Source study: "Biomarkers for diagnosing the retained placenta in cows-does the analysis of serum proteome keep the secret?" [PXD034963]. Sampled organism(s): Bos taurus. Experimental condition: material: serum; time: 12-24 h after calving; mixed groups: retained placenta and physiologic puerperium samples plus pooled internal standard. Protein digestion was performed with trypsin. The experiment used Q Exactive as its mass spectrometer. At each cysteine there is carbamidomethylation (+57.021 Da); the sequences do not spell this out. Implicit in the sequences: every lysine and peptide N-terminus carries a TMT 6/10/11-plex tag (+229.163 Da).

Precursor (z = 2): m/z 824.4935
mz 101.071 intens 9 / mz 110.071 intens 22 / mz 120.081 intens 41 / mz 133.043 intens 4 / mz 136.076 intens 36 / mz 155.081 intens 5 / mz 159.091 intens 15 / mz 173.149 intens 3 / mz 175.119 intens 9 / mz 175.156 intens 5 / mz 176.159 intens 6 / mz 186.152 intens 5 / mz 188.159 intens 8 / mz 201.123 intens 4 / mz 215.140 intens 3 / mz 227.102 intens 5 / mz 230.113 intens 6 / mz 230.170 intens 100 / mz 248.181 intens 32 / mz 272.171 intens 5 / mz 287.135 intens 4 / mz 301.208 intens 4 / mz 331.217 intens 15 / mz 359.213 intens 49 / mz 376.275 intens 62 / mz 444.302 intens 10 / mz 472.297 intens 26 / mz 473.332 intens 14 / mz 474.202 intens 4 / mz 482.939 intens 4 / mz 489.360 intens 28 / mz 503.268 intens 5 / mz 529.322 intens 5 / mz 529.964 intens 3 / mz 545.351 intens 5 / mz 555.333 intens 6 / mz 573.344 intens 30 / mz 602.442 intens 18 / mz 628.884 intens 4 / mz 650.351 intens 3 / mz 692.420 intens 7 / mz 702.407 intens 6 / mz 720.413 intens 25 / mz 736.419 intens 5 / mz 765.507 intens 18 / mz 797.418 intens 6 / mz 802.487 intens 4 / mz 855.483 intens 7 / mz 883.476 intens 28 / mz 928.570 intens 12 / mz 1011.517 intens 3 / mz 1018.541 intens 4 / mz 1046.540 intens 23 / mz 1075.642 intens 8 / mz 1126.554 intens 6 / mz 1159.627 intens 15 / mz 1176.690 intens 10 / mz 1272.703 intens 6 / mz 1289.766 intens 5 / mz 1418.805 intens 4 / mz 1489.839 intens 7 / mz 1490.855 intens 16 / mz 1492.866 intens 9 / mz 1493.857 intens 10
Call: ELTFYYLIK
Chance of being right: 99%
Could also be: n/a
Modifications: only the fixed ones
Molecular formula: C76[13C]8H128N12[15N]2O19
Calculated monoisotopic mass: 1646.9689 Da
Matched intensity: 70%
Cleavages seen: 8 of 8
From protein: Pregnancy zone protein (LOC506828, F1MJK3)
Precursor neutral mass: 1646.972 Da
Identified fragments:
mz 101.071 intens 9 (?) / mz 110.071 intens 22 (?) / mz 120.081 intens 41 (immonium F) / mz 133.043 intens 4 (?) / mz 136.076 intens 36 (immonium Y) / mz 155.081 intens 5 (?) / mz 159.091 intens 15 (?) / mz 173.149 intens 3 (?) / mz 175.119 intens 9 (?) / mz 175.156 intens 5 (?) / mz 176.159 intens 6 (?) / mz 186.152 intens 5 (?) / mz 188.159 intens 8 (?) / mz 201.123 intens 4 (?) / mz 215.140 intens 3 (internal-LT) / mz 227.102 intens 5 (?) / mz 230.113 intens 6 (?) / mz 230.170 intens 100 (whole tag) / mz 248.181 intens 32 (?) / mz 272.171 intens 5 (?) / mz 287.135 intens 4 (?) / mz 301.208 intens 4 (?) / mz 331.217 intens 15 (a1) / mz 359.213 intens 49 (b1) / mz 376.275 intens 62 (y1) / mz 444.302 intens 10 (a2) / mz 472.297 intens 26 (b2) / mz 473.332 intens 14 (?) / mz 474.202 intens 4 (internal-FYY) / mz 482.939 intens 4 (?) / mz 489.360 intens 28 (y2) / mz 503.268 intens 5 (?) / mz 529.322 intens 5 (?) / mz 529.964 intens 3 (?) / mz 545.351 intens 5 (a3) / mz 555.333 intens 6 (b3-18) / mz 573.344 intens 30 (b3) / mz 602.442 intens 18 (y3) / mz 628.884 intens 4 (?) / mz 650.351 intens 3 (?) / mz 692.420 intens 7 (a4) / mz 702.407 intens 6 (b4-18) / mz 720.413 intens 25 (b4) / mz 736.419 intens 5 (?) / mz 765.507 intens 18 (y4) / mz 797.418 intens 6 (?) / mz 802.487 intens 4 (?) / mz 855.483 intens 7 (a5) / mz 883.476 intens 28 (b5) / mz 928.570 intens 12 (y5) / mz 1011.517 intens 3 (?) / mz 1018.541 intens 4 (a6) / mz 1046.540 intens 23 (b6) / mz 1075.642 intens 8 (y6) / mz 1126.554 intens 6 (?) / mz 1159.627 intens 15 (b7) / mz 1176.690 intens 10 (y7) / mz 1272.703 intens 6 (b8) / mz 1289.766 intens 5 (y8) / mz 1418.805 intens 4 (?) / mz 1489.839 intens 7 (?) / mz 1490.855 intens 16 (?) / mz 1492.866 intens 9 (?) / mz 1493.857 intens 10 (?)